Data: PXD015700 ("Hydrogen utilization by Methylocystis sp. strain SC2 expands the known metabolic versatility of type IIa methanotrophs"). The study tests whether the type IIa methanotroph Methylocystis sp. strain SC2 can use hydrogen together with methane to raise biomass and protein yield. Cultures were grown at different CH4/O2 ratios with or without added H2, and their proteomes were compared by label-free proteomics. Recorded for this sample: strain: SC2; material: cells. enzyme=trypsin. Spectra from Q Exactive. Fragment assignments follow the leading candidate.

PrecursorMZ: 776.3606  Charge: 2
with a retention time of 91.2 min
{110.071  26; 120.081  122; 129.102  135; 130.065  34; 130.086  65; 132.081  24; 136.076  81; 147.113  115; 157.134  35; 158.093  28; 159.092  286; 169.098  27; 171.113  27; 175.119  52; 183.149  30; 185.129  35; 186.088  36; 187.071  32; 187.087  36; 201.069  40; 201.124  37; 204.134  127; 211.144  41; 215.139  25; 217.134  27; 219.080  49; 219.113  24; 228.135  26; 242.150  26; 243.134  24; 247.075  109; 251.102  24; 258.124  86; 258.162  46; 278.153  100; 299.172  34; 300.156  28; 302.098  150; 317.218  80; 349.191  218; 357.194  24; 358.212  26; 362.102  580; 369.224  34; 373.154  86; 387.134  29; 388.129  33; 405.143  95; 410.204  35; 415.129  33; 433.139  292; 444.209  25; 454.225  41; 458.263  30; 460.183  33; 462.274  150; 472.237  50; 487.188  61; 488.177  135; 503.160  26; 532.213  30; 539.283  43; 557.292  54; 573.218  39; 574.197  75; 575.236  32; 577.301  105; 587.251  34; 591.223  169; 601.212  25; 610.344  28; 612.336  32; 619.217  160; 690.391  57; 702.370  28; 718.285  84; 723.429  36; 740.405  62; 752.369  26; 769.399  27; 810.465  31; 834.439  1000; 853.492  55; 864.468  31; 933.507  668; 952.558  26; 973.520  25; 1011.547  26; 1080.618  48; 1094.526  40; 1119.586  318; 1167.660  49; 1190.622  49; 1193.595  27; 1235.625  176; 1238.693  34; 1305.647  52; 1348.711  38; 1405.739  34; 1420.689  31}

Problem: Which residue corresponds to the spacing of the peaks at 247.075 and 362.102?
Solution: Gap 115.027: aspartate (D), residue mass 115.027.

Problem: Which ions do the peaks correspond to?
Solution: [(129.102, "y1-H2O"), (130.086, "y1-NH3"), (147.113, "y1"), (157.134, "int(IA-CO)"), (159.092, "W immonium"), (185.129, "int(IA)"), (187.071, "int(DA)"), (201.124, "int(SI)"), (219.080, "a2"), (247.075, "b2"), (258.124, "int(AW)"), (278.153, "y2"), (300.156, "int(DIA)"), (302.098, "int(DDA)"), (349.191, "y3"), (357.194, "int(AWV)"), (362.102, "b3"), (405.143, "a4"), (415.129, "b4-H2O"), (433.139, "b4"), (462.274, "y4"), (488.177, "int(DDAW)"), (577.301, "y5"), (591.223, "a5"), (601.212, "b5-H2O"), (619.217, "b5"), (690.391, "y6"), (718.285, "b6"), (834.439, "y8"), (933.507, "y9"), (1119.586, "y10"), (1190.622, "y11"), (1305.647, "y12"), (1420.689, "y13")]

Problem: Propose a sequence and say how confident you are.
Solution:
#1 MDDAWVGSIDIAMK | 0.99